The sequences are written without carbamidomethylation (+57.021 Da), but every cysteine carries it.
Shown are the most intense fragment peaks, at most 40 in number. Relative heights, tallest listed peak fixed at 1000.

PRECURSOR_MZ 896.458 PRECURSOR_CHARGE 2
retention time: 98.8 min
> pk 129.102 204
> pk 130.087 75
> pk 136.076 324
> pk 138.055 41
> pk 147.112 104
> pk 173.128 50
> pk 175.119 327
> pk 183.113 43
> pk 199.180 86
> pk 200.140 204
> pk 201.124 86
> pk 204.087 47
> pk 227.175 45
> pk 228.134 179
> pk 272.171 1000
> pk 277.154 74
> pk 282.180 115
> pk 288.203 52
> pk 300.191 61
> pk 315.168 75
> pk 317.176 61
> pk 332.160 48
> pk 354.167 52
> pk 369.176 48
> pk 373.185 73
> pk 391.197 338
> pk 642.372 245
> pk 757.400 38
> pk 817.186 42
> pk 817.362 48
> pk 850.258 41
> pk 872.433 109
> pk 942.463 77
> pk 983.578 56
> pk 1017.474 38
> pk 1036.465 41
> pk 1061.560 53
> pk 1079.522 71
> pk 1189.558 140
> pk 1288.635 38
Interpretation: NLYLVTTDNGWKDPR (confidence 99%)
Monoisotopic mass: 1790.8951 Da
Share of listed intensity explained: 62%
Residues the ladder does not order: N1-L2, T6-D8, N9-D13
Fragment assignments:
136.076 Y immonium
173.128 internal-VT-CO
175.119 y1
183.113 internal-VT-H2O
200.140 a2
201.124 internal-VT
228.134 b2
272.171 y2
277.154 internal-LY
373.185 b3-H2O
391.197 b3
872.433 y7
1189.558 y10
1288.635 y11

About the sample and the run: Taxon: Schistosoma mansoni. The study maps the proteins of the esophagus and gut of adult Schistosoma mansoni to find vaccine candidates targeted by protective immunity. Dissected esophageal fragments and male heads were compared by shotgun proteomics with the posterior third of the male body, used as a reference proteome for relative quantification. The sample: material: male posterior third (back end); time: adult, 45 days after mouse infection; sex: male. Proteins were cut into peptides with trypsin.